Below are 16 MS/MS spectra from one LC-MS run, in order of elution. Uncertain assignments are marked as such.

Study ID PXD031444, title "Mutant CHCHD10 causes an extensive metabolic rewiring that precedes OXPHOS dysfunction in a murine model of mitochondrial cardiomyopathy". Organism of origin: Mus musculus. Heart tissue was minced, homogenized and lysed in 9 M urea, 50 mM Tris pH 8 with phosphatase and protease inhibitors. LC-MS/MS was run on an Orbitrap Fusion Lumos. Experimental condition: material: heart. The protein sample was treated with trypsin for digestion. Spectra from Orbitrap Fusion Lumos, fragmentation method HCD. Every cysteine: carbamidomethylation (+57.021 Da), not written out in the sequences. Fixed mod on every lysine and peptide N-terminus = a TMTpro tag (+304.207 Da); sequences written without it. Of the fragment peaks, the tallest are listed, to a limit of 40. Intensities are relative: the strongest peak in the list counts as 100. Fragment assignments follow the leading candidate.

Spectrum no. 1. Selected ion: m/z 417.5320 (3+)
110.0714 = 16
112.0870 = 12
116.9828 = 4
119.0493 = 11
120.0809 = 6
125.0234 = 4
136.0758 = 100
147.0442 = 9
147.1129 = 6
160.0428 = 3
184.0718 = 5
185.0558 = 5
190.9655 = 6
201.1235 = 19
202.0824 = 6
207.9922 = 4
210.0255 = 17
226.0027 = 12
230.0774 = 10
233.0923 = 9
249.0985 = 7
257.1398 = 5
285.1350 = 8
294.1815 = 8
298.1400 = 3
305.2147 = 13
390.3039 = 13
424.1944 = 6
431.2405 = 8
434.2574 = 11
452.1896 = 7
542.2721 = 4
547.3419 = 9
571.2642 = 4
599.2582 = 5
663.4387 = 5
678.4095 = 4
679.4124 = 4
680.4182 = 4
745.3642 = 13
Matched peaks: nothing assigned
Best match: no peptide assigned

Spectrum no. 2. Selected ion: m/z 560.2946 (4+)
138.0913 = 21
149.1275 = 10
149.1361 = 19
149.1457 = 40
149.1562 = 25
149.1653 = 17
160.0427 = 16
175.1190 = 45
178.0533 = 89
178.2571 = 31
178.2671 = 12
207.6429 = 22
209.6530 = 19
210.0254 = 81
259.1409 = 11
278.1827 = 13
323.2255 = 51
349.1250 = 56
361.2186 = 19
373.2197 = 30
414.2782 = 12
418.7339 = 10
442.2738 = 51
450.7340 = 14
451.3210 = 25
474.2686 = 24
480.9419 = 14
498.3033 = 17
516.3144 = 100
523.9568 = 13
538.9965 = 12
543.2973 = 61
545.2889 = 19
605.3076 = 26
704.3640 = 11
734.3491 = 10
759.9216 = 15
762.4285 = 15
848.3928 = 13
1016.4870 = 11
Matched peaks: nothing assigned
Best match: no peptide assigned

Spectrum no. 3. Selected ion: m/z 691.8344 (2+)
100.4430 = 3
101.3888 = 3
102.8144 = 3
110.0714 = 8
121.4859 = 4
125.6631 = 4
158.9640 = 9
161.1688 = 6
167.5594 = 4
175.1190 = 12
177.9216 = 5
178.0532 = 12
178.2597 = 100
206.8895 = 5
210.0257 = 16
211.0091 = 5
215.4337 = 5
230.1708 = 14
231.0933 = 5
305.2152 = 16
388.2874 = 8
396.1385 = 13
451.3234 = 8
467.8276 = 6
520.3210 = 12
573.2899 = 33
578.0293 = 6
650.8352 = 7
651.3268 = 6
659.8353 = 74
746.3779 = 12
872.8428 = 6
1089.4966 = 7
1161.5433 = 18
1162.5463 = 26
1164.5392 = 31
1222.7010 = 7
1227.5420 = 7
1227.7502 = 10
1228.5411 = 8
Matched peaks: nothing assigned
Best match: no peptide assigned

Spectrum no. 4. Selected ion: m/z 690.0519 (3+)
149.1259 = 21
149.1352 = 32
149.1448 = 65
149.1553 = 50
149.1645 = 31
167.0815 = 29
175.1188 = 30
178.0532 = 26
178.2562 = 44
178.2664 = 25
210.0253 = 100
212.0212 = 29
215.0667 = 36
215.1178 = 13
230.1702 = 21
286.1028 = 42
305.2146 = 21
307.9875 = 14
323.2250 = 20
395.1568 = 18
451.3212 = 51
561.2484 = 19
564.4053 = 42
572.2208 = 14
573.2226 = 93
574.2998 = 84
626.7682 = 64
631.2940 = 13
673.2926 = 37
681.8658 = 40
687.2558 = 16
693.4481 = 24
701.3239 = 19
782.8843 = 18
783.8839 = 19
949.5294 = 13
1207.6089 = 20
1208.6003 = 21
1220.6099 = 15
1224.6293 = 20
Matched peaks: nothing assigned
Best match: no reliable match

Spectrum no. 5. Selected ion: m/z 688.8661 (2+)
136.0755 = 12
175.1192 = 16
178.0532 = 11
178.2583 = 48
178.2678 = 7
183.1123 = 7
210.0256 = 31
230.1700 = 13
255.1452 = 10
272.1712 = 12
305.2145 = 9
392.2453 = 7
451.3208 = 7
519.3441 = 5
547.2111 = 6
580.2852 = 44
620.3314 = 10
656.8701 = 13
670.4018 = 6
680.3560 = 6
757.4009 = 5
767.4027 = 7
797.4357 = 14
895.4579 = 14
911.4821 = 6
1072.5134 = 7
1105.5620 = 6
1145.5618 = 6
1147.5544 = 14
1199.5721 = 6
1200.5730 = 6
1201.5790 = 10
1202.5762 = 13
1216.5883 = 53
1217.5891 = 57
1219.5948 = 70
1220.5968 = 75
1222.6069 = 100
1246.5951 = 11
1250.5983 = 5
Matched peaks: [(175.1192, "y1 +R"), (580.2852, "y4 +NYQ"), (519.3441, "b2 +TL"), (797.4357, "b4 +YD"), (911.4821, "b5 +N"), (680.3560, "precursor-NH3(2+)"), (136.0755, "imm. Y"), (305.2145, "whole tag")]
Best match: TLYDNYQR - possible, 50%; something unlisted - possible, 50%

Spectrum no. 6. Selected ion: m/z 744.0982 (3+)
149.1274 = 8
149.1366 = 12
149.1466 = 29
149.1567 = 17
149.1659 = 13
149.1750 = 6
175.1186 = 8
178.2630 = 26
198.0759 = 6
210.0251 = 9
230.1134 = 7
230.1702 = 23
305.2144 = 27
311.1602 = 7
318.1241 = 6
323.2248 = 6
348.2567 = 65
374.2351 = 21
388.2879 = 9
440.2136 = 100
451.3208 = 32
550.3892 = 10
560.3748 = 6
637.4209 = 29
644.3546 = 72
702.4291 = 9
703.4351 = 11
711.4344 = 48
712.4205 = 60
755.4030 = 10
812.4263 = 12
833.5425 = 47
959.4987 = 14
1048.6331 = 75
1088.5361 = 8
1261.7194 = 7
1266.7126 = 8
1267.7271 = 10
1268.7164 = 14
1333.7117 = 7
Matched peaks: nothing assigned
Best match: unassigned

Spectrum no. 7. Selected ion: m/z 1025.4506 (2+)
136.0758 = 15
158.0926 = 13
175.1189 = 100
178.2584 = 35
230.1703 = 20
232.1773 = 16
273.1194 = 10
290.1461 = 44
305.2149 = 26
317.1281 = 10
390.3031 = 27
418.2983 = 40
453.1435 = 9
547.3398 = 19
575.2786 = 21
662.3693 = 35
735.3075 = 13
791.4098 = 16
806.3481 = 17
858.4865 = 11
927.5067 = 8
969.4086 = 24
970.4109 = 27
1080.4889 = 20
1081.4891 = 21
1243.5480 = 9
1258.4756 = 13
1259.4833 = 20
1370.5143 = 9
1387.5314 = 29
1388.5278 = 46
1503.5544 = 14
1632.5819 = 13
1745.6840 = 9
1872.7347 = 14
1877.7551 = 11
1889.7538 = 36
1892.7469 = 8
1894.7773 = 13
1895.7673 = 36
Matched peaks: nothing assigned
Best match: not identified
Some peaks fit a peptide that may have been co-isolated: LEDECEYACGVEDR [z=2] - y1 175.1189, y2 290.1461, b2 547.3398, y5 575.2786, b3 662.3693, y6 735.3075, b4 791.4098, y7 806.3481, y8 969.4086, b6 1080.4889, b7 1243.5480, y10 1258.4756, y11 1387.5314

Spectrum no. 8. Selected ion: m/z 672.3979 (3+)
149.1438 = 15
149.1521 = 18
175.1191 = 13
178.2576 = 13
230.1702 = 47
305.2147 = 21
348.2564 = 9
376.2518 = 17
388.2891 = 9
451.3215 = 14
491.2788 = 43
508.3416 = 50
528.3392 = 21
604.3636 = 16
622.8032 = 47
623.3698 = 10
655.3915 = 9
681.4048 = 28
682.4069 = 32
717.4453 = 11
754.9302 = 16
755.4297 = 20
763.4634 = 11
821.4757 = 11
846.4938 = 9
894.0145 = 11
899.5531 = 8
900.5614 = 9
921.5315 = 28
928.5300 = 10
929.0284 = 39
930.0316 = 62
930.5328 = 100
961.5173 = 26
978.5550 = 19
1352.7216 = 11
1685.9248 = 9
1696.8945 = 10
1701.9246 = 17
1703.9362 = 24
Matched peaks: nothing assigned
Best match: unassigned

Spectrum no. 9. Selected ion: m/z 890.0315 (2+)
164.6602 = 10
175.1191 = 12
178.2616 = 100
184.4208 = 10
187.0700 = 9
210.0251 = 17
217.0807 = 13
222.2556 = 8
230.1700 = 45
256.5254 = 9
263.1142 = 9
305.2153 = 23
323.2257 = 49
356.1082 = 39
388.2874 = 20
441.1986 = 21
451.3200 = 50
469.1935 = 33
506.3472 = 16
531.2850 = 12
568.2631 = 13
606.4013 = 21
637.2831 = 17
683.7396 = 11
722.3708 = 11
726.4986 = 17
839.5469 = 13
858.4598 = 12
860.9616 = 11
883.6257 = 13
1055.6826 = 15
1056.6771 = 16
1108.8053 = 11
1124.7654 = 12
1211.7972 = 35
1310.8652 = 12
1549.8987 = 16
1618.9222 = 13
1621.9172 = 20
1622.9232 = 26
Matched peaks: nothing assigned
Best match: unknown

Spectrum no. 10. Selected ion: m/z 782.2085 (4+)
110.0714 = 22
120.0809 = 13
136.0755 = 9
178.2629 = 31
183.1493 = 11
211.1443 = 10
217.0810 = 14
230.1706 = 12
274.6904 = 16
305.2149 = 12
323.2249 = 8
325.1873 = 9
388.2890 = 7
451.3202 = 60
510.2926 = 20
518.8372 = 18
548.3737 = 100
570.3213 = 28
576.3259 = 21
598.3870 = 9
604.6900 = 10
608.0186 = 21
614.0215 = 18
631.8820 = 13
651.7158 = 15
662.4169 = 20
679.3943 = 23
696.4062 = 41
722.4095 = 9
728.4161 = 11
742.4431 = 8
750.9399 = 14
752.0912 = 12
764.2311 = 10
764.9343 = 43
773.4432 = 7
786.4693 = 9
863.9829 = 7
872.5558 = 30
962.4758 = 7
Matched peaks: nothing assigned
Best match: unknown

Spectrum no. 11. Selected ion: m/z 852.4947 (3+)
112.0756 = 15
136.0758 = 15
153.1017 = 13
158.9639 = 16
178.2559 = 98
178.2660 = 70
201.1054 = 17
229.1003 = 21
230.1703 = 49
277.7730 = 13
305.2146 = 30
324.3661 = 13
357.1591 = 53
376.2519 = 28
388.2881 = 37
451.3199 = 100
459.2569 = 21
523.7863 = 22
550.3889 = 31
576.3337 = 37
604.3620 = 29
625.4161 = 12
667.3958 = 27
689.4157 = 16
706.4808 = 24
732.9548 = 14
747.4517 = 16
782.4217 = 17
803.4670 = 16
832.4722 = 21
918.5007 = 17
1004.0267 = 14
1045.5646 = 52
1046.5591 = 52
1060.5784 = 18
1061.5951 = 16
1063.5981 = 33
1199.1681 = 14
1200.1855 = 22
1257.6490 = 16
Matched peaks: [(451.3199, "y1 +K"), (667.3958, "y3 +SE"), (782.4217, "y4 +D"), (1063.5981, "y7 +PLA"), (376.2519, "b1 +A"), (604.3620, "b3 +LD"), (832.4722, "b5 +ID"), (1060.5784, "b7 +LD"), (523.7863, "y7-NH3(2+)"), (305.2146, "whole tag")]
Best match: ALDIDLDKPLADSEK - probable, 85%; something unlisted - unlikely, 15%
Cleavages seen: 8 of 14 | Protein's organism: Mus musculus

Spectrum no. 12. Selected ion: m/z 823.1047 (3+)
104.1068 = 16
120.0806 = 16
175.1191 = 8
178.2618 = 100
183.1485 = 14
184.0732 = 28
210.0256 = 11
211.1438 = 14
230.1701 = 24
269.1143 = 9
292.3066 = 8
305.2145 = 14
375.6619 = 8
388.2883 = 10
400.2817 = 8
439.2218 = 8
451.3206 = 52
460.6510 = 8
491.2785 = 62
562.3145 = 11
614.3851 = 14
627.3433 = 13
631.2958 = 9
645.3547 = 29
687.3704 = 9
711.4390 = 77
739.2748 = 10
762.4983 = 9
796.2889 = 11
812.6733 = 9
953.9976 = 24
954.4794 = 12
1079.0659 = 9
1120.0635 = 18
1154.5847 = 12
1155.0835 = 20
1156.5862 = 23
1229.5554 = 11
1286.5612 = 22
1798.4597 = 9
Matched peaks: [(451.3206, "y1 +K"), (614.3851, "y2 +Y"), (711.4390, "y3 +P"), (491.2785, "b2 +GE"), (645.3547, "b4 +PG"), (954.4794, "b7 +PPD"), (1229.5554, "b9 +CD"), (1286.5612, "b10 +G"), (627.3433, "b4-H2O"), (120.0806, "imm. F"), (305.2145, "whole tag")]
Best match: GEPGPPDCDGPLFLPYK - probable, 90%
Cleavages seen: 8 of 16 | Protein's organism: Mus musculus

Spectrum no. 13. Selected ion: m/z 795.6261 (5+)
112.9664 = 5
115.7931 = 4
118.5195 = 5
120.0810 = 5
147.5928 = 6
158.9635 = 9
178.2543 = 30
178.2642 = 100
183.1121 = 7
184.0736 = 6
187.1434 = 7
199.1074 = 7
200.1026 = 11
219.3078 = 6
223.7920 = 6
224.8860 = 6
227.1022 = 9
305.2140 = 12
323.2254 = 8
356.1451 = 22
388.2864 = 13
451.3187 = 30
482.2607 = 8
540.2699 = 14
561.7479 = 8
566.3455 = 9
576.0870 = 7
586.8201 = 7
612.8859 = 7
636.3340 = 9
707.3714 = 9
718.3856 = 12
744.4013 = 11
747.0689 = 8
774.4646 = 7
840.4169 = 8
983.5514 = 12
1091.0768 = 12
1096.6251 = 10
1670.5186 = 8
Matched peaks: nothing assigned
Best match: no peptide assigned

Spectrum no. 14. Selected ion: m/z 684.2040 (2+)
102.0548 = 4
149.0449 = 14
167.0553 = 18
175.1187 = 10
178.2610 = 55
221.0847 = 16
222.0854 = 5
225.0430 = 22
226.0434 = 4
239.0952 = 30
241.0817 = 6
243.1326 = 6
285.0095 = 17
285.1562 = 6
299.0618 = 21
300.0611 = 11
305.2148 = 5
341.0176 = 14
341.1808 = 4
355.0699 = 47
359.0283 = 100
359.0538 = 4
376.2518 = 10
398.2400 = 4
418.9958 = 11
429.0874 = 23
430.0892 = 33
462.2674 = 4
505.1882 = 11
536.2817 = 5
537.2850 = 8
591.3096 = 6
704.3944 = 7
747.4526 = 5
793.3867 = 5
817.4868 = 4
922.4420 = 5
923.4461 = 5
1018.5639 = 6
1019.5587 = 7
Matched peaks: nothing assigned
Best match: none found

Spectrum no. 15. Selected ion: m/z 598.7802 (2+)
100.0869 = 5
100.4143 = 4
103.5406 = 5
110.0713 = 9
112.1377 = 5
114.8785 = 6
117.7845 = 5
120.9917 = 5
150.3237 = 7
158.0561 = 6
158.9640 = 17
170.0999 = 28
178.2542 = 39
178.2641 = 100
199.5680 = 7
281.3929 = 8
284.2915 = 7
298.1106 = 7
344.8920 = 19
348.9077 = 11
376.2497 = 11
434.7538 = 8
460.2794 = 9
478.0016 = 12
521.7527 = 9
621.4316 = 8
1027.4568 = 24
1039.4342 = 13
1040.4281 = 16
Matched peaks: nothing assigned
Best match: no peptide assigned

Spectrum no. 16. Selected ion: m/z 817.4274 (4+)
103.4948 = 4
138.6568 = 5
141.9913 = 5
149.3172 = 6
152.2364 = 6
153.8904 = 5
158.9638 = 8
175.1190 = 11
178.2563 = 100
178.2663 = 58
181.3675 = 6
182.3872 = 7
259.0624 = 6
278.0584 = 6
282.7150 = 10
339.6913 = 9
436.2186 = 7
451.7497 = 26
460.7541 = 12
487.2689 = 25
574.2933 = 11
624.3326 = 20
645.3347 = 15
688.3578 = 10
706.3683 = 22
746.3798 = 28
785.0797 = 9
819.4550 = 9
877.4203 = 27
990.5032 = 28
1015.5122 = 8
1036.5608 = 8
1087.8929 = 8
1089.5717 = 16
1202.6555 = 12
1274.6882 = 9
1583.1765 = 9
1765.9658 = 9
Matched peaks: nothing assigned
Best match: not identified